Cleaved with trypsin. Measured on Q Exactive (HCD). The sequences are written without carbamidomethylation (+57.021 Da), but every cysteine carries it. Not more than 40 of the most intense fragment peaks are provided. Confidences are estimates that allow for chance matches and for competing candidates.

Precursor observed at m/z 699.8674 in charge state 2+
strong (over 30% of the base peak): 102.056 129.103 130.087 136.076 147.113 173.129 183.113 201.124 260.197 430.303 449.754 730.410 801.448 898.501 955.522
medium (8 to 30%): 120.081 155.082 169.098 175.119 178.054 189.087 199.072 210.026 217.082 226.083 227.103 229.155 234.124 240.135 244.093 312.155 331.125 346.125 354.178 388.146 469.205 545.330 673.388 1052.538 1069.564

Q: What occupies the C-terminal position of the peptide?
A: Lysine, K.

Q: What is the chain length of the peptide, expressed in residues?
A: 14 residues long.

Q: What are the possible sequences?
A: ISENGPAGQDGILK (99%)

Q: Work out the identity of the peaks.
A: 102.06 is imm. E; 129.10 is y1-H2O; 130.09 is y1-NH3; 147.11 is y1; 155.08 is int(GP); 169.10 is int(PA); 173.13 is a2; 183.11 is b2-H2O; 189.09 is int(SE-CO); 199.07 is int(SE-H2O); 201.12 is b2; 217.08 is int(SE); 226.08 is int(EN-H2O); 244.09 is int(EN); 260.20 is y2; 312.16 is b3-H2O; 331.13 is int(SEN); 354.18 is int(PAGQ); 388.15 is int(SENG); 430.30 is y4; 449.75 is y9 2+; 469.21 is int(PAGQD); 545.33 is y5; 673.39 is y6; 730.41 is y7; 801.45 is y8; 898.50 is y9; 955.52 is y10; 1052.54 is y11-NH3; 1069.56 is y11

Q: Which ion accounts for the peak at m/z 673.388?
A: The peak at m/z 673.388 is y6: the last 6 residues (QDGILK), charge 1+.

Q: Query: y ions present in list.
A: y1, y2, y4, y5, y6, y7, y8, y9, y10 and y11.

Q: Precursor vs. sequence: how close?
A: Theoretical m/z 699.8648; mass error +3.7 ppm.